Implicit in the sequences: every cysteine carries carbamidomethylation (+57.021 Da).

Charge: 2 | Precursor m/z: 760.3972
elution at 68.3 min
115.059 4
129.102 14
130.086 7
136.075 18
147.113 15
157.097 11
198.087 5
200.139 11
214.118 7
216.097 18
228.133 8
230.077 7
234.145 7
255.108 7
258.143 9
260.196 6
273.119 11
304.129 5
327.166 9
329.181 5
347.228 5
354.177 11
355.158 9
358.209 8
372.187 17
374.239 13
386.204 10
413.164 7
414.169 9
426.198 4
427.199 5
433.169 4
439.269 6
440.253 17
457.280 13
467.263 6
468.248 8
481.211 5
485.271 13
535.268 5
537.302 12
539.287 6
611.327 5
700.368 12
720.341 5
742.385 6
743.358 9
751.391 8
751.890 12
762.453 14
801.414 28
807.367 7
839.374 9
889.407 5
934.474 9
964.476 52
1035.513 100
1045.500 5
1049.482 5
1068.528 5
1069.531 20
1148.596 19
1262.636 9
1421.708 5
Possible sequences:
- VGTNIAYTYYNIK (90%)
Modifications: none | Molecular formula: C71H106N16O21 | Calculated mass: 1518.7718 Da | Precursor error: +5.3 ppm | Share of listed intensity explained: 68% | Precursor neutral mass: 1518.780 Da | Order taken from the database: V1-G2
Annotated peaks: a2 at 129.102; y1-NH3 at 130.086; Y immonium at 136.075; y1 at 147.113; b2 at 157.097; int TN-H2O at 198.087; int NI-CO at 200.139; int TN at 216.097; int NI at 228.133; int GTN-H2O at 255.108; b3 at 258.143; y2 at 260.196; int GTN at 273.119; int TNI at 329.181; b4-H2O at 354.177; b4-NH3 at 355.158; b4 at 372.187; y3 at 374.239; int GTNI at 386.204; b5-H2O at 467.263; b5-NH3 at 468.248; b5 at 485.271; y4 at 537.302; b6-NH3 at 539.287; y5 at 700.368; prec-H2O++ at 751.391; prec-H2O++ isotope at 751.890; y6 at 801.414; y7 at 964.476; y8 at 1035.513; y9 at 1148.596; y10 at 1262.636

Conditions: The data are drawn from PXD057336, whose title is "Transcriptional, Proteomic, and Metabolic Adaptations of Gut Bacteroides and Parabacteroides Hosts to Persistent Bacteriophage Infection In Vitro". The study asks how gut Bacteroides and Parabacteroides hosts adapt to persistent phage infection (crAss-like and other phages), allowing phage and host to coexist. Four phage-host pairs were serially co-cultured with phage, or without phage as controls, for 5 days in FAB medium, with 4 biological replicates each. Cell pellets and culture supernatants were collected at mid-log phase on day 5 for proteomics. Peptides were produced with trypsin as the protease. Instrument: Orbitrap Exploris 480, HCD.